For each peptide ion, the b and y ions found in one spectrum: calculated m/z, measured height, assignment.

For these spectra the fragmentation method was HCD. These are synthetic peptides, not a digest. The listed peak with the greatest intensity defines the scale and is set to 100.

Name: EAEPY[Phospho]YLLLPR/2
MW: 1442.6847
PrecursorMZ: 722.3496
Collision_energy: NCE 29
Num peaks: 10
201.087 4 b2
272.172 12 y2
330.130 1 b3
385.256 11 y3
498.340 6 y4
557.788 100 y8(2+)
611.424 4 y5
774.487 5 y6
1017.517 3 y7
1114.570 20 y8

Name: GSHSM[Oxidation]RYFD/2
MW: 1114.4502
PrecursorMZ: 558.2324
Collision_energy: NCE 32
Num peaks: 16
134.045 9 y1
145.061 9 b2
281.113 18 y2
282.120 44 b3
336.648 15 b6(2+)
369.152 9 b4
418.179 18 b7(2+)
486.206 87 y7(2+)
491.714 15 b8(2+)
529.722 18 y8(2+)
600.278 22 y4
672.288 7 b6
747.313 20 y5
834.345 100 y6
835.352 33 b7
971.404 4 y7

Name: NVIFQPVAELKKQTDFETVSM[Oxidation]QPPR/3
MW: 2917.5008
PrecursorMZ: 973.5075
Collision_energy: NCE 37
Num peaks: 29
175.119 5 y1
214.119 100 b2
272.172 4 y2
327.203 48 b3
369.224 27 y3
474.271 5 b4
497.283 6 y4
602.330 2 b5
620.358 1 b11(2+)
644.318 3 y5
731.350 8 y6
748.435 3 b13(2+)
830.419 4 y7
840.406 2 y14(2+)
904.454 2 y15(2+)
931.467 5 y8
960.996 2 y16(2+)
1025.517 1 y17(2+)
1060.509 3 y9
1061.036 2 y18(2+)
1111.615 2 b10
1159.096 7 y20(2+)
1207.578 6 y10
1296.660 1 y22(2+)
1322.604 3 y11
1423.652 5 y12
1551.711 5 y13
1679.806 4 y14
1807.901 1 y15

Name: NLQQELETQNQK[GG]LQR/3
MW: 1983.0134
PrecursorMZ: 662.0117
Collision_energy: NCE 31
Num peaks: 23
175.119 49 y1
228.134 56 b2
303.178 47 y2
356.193 36 b3
416.262 59 y3
450.754 8 y6(2+)
484.251 8 b4
565.307 40 y8(2+)
613.294 7 b5
629.829 16 y9(2+)
658.399 49 y4
686.371 24 y10(2+)
726.378 7 b6
750.892 13 y11(2+)
786.458 40 y5
814.921 24 y12(2+)
878.950 17 y13(2+)
900.501 100 y6
1028.560 38 y7
1129.607 60 y8
1258.650 32 y9
1371.734 12 y10
1500.776 8 y11

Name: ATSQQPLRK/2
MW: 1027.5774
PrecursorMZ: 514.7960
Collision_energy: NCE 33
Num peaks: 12
147.113 37 y1
173.092 21 b2
303.214 8 y2
416.298 3 y3
428.754 26 y7(2+)
479.277 17 y8(2+)
513.351 100 y4
516.241 6 b5
641.409 39 y5
769.468 15 y6
856.500 52 y7
882.479 5 b8

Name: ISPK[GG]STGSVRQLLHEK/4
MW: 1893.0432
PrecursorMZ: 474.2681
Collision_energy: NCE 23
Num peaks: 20
147.113 1 y1
201.123 20 b2
270.661 6 b4(2+)
314.177 1 b5(2+)
364.701 2 b6(2+)
389.560 1 y10(3+)
413.214 1 y3
423.242 3 y11(3+)
452.253 1 y12(3+)
511.809 1 y8(2+)
532.965 1 y13(3+)
540.314 2 b4
555.325 3 y9(2+)
565.316 100 y14(3+)
583.320 2 b15(3+)
583.836 23 y10(2+)
594.327 28 y15(3+)
627.346 1 b5
634.359 9 y11(2+)
677.875 11 y12(2+)